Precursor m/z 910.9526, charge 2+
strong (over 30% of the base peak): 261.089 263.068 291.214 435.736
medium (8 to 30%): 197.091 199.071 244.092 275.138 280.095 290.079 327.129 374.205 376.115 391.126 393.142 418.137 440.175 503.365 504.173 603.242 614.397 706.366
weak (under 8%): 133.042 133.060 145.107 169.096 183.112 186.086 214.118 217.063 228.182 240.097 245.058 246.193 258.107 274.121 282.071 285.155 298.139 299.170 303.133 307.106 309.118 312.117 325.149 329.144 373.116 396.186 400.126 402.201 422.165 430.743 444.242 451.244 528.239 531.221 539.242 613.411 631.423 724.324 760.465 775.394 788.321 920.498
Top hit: (ac)-AM(ox)DQVNALC(cam)EQLVK(itraq4)
P(correct): 99%
Modifications: acetylation on the N-terminus, oxidation on M2, carbamidomethylation on C9 and an iTRAQ 4-plex tag on K14
Calculated mass: 1819.8930 Da
Precursor mass error: -1.3 ppm
Residues the ladder does not order: A1-M2, N6-A7, L12-V13
Labelled peaks: immonium C(cam) (133.04); b2-CH4SO (197.09); b2 (261.09); internal VNA (285.16); y1 (291.21); internal NAL (299.17); b3-CH4SO (312.12); b3 (376.12); internal M(ox)DQ (391.13); internal C(cam)EQ-H2O (400.13); internal C(cam)EQ (418.14); b4-CH4SO (440.18); y3 (503.37); b4 (504.17); internal LC(cam)EQ (531.22); b5-CH4SO (539.24); b5 (603.24); y4-H2O (613.41); y4-NH3 (614.40); y4 (631.42); b7-CH4SO (724.32); y5 (760.47); b7 (788.32); y6 (920.50)

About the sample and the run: Sample: Homo sapiens. Experimental condition: strain: HCT116; material: cells; health: colorectal cancer; itraq mix: metastatic clone (116, 117) vs non-metastatic parent clone (114, 115). Peptides were generated by digestion with trypsin. The data come from LTQ Orbitrap Velos.